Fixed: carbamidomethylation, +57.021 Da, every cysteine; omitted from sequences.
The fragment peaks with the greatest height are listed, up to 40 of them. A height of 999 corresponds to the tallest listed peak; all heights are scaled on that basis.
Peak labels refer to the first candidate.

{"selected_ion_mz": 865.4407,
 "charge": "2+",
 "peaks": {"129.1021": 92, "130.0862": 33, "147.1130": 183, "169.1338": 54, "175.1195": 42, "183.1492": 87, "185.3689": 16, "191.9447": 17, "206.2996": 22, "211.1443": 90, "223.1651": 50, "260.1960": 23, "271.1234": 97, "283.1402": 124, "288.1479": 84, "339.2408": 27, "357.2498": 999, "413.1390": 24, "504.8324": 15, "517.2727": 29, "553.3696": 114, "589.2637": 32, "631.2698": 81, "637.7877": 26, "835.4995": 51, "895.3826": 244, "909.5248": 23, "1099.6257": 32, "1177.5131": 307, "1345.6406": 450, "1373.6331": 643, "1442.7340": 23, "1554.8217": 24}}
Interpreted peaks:
129.1021 y1-H2O
130.0862 y1-NH3
147.1130 y1
183.1492 int PL-CO
211.1443 int PL
260.1960 y2
271.1234 b2-NH3
283.1402 int PGQ
288.1479 b2
339.2408 y3-H2O
357.2498 y3
553.3696 y5
589.2637 b10^2
631.2698 b5
637.7877 b11^2
835.4995 y8
895.3826 b7
1099.6257 y10
1177.5131 b10
1345.6406 a12
1373.6331 b12
1442.7340 y13
Hits:
1. MRPMDYTPGQPVPLK (confidence 0.99)
Modified residues: none
Calculated mass: 1728.8691 Da
Precursor error: -1.3 ppm
Share of listed intensity explained: 92%
Cleavages seen: 8 of 14
Protein: 4Fe-4S ferredoxin iron-sulfur binding domain protein (NVIE_020610, A0A060HLF0)
Protein's organism: Nitrososphaera viennensis
Specificity: one end was not made by the enzyme

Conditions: Sample origin: Nitrososphaera viennensis EN76. Sample conditions: strain: EN76; material: cells; treatment: copper limitation (TETA chelator); time: 13 days; extract: TRIzol protein extract. The protein sample was treated with trypsin for digestion. The instrument in this experiment was Q Exactive Plus. Fragments with a clear isotope pattern were recalculated as singly charged ions.